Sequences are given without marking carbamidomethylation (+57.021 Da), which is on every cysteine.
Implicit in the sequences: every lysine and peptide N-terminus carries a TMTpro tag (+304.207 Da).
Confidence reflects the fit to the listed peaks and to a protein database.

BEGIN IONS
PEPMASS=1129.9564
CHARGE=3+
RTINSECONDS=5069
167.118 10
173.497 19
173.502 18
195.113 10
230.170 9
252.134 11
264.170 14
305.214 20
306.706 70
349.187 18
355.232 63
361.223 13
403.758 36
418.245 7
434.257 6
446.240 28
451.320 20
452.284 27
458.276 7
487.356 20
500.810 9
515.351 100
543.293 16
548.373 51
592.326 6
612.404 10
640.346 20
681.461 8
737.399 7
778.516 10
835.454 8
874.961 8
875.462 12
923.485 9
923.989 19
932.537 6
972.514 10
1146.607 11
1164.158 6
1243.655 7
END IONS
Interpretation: PIPPPPPPPPGPPPPPTFSQANTEQPK (toss-up, 60%)
Identified fragments:
y1 451.320
y2 548.373
y13++ 874.961
y14++ 923.485
b2 515.351
b3 612.404
a2 487.356
int PPG 252.134
int PPPG 349.187
int PPPPG 446.240
int PPPPPG 543.293
cleaved tag 305.214
y13++ 13C 875.462
y14++ 13C 923.989

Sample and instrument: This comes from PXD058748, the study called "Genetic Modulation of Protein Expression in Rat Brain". Organism of origin: Rattus norvegicus. Recorded for this sample: material: whole brain. Peptides were generated by digestion with trypsin. The mass spectrometer used was Orbitrap Fusion, with HCD as the fragmentation method.